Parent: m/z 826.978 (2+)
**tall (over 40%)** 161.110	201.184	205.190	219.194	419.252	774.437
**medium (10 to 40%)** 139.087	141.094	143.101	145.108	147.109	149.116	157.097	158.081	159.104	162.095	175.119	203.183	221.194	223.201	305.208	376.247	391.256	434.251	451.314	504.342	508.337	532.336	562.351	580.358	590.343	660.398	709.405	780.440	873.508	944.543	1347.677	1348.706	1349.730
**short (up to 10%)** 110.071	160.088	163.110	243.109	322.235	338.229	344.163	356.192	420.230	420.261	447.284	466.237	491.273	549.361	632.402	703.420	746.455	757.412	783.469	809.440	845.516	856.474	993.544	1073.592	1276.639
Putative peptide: [iTRAQ8plex]-NLQNVAEEK[iTRAQ8plex]
Estimated probability: 99%
Explained intensity: 35%
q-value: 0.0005
Protein: Ribosomal protein L15 (PHATR_25714, B5Y502)
Neutral mass: 1651.941 Da
Explained peaks:
451.31	y1
580.36	y2
709.41	y3
780.44	y4
993.54	y6
419.25	b1
532.34	b2
660.40	b3
774.44	b4
873.51	b5
944.54	b6
1073.59	b7
562.35	y2-H2O
757.41	b4-NH3
856.47	b5-NH3
391.26	a1
504.34	a2
632.40	a3
845.52	a5
356.19	int. LQN

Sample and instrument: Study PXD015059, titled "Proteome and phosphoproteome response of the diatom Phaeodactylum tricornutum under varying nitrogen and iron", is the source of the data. The sample under study is from Phaeodactylum tricornutum. The sample: material: cells. The protein sample was treated with trypsin for digestion. The instrument in this experiment was LTQ Orbitrap Velos.